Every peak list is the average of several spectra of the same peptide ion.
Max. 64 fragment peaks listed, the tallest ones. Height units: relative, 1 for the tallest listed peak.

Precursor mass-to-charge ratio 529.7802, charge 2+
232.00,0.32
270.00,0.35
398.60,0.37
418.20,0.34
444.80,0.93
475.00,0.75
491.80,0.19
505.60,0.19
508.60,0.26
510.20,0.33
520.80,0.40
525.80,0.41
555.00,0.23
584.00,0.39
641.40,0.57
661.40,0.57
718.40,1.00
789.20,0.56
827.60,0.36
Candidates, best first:
  GIVAGWGWGR - secure, 99%
PTMs: none
Formula: C50H71N15O11
Calculated monoisotopic mass: 1057.5457 Da
Backbone bonds with an ion: 7 of 9
Stretches of unproven order: G1-I2, G9-R10
Assignments:
y2	232.00
b3	270.00
y3	418.20
y8++	444.80
y4	475.00
prec-H2O++	520.80
b7	641.40
y5	661.40
y6	718.40
y7	789.20
b8	827.60

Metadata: Taxonomy: Danio rerio. Precursor fragmentation: CID. MS2 resolution: low (0.5 m/z tolerance).